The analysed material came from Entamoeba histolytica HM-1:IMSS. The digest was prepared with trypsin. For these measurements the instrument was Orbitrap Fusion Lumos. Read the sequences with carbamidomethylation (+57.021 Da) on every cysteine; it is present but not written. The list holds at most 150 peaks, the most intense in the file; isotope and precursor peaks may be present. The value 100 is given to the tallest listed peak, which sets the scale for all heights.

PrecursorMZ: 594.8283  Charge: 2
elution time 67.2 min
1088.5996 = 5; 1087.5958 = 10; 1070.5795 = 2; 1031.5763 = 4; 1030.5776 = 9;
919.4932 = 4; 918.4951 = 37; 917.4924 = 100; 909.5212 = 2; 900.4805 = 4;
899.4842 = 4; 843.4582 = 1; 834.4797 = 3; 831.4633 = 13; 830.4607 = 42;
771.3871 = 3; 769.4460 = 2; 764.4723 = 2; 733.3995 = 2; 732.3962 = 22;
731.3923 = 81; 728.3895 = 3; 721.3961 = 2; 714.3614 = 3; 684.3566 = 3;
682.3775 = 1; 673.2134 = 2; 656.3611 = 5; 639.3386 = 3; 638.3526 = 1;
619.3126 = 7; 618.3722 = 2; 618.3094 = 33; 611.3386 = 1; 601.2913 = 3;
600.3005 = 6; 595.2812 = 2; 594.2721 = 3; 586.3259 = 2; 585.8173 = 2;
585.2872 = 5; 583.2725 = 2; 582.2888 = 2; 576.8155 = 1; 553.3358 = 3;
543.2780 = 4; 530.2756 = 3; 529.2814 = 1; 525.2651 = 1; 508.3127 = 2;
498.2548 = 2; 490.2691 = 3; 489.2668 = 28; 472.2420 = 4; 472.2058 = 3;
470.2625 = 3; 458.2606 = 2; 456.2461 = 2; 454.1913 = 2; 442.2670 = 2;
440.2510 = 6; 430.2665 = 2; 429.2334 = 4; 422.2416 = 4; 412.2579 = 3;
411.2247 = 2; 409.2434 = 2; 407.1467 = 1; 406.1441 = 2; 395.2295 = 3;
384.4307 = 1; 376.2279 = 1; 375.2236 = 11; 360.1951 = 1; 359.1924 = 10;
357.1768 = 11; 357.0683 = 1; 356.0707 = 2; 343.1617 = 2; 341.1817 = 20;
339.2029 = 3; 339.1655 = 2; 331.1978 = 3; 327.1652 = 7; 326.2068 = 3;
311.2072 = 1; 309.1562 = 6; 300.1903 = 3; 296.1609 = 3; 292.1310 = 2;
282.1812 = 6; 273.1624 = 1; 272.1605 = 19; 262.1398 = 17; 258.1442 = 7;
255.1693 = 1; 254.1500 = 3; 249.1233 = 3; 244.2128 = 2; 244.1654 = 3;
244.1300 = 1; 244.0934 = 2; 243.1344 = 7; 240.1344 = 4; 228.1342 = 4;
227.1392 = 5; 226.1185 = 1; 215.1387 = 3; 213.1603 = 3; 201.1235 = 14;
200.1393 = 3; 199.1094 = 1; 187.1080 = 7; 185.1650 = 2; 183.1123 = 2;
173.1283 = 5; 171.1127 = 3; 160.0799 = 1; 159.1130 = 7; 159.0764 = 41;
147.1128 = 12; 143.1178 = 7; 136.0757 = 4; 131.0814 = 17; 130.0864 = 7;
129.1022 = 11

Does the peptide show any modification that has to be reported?
Negative.

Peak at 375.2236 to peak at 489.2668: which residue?
Peak-to-peak difference 114.0432; matches asparagine (N), residue mass 114.0429.

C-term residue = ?
Lysine, written K.

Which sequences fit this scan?
  TGLSVLENLDK (confident)

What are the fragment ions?
129.1022: y1-H2O, 130.0864: y1-NH3, 131.0814: a2, 143.1178: internal GL-CO, 147.1128: y1, 159.0764: b2, 159.1130: internal SV-CO, 160.0799: b2+i, 171.1127: internal GL, 173.1283: internal LS-CO, 183.1123: internal LS-H2O, 185.1650: internal VL-CO, 187.1080: internal SV, 200.1393: internal NL-CO, 201.1235: internal LS, 213.1603: internal VL, 215.1387: internal LE-CO, 228.1342: internal NL, 240.1344: internal GLS-H2O, 243.1344: internal LE, 244.0934: internal EN, 244.1300: y2-H2O, 244.1654: a3, 254.1500: b3-H2O, 258.1442: internal GLS, 262.1398: y2, 272.1605: b3, 273.1624: b3+i, 282.1812: internal LSV-H2O, 300.1903: internal LSV, 331.1978: a4, 339.1655: internal LEN-H2O, 341.1817: b4-H2O, 343.1617: internal NLD, 357.1768: internal LEN, 359.1924: b4, 360.1951: b4+i, 375.2236: y3, 376.2279: y3+i, 429.2334: internal SVLE, 430.2665: a5, 440.2510: b5-H2O, 456.2461: internal VLEN, 458.2606: b5, 470.2625: internal LENL, 472.2058: internal ENLD, 472.2420: y4-NH3, 489.2668: y4, 490.2691: y4+i, 553.3358: b6-H2O, 585.8173: parent-H2O(2+), 600.3005: y5-H2O, 618.3094: y5, 619.3126: y5+i, 682.3775: b7-H2O, 714.3614: y6-NH3, 731.3923: y6, 732.3962: y6+i, 733.3995: y6+2i, 830.4607: y7, 831.4633: y7+i, 899.4842: y8-H2O, 900.4805: y8-H2O+i, 917.4924: y8, 918.4951: y8+i, 919.4932: y8+2i, 1030.5776: y9, 1031.5763: y9+i, 1070.5795: y10-NH3, 1087.5958: y10, 1088.5996: y10+i

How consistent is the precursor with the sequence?
The calculated m/z comes out at 594.8272, for an error of +1.9 ppm.

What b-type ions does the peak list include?
b2, b3, b4 and b5.